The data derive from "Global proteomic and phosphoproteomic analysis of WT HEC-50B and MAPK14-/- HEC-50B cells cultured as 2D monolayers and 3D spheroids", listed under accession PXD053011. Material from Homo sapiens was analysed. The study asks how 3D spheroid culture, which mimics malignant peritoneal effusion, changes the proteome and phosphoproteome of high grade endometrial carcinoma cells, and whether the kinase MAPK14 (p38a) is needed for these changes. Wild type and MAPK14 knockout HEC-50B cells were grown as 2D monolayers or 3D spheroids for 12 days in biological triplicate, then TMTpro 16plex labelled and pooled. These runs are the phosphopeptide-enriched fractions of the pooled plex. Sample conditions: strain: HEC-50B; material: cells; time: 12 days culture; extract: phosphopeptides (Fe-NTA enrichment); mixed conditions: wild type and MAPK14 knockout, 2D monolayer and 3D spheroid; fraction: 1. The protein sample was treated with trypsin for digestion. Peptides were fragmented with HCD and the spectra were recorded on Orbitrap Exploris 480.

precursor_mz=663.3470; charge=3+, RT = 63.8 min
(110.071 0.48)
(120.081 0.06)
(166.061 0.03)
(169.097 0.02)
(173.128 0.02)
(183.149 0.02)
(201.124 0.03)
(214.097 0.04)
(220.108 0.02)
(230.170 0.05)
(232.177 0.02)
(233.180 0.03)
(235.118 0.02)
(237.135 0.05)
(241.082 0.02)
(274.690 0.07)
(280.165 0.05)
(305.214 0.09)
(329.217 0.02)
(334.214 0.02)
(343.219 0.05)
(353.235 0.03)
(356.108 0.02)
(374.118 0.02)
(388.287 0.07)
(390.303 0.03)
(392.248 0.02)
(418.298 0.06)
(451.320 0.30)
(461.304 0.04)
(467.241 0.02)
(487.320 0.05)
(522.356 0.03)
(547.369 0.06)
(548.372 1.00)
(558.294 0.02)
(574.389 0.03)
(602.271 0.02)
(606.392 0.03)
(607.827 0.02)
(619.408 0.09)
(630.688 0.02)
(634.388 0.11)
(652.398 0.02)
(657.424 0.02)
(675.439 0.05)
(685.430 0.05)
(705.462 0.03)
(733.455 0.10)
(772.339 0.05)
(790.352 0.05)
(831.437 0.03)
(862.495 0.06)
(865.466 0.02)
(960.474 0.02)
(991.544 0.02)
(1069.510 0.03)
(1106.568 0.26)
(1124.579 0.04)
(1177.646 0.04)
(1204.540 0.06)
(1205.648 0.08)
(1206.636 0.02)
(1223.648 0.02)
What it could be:
1. [+304.2071]-IS[+79.9663]FVEEDVHPK[+304.2071], fairly confident
Molecular formula: C75[13C]14H141N16[15N]4O28P | Theoretical neutral mass: 1987.0313 Da | Mass error: -6.1 ppm | Source protein: Protein ELYS (AHCTF1, Q8WYP5) | Position in protein: 1231-1241 | Taxon: Homo sapiens | Neutral mass: 1987.019 Da | Residues the ladder does not order: S2-V4, E6-D7
Annotation:
548.372 y2
110.071 H immonium
451.320 y1
1106.568 b7-H3PO4
634.388 b3-H3PO4
733.455 b4-H3PO4
305.214 whole tag
274.690 y2²⁺
1204.540 b7
418.298 b1
120.081 F immonium
862.495 b5-H3PO4
343.219 y3²⁺
237.135 int(VH)
685.430 y3
487.320 b2-H3PO4
831.437 b4
390.303 a1
991.544 b6-H3PO4
374.118 int(EED)
356.108 int(EED-H2O)
235.118 int(HP)
960.474 b5
630.688 precursor-H3PO4³⁺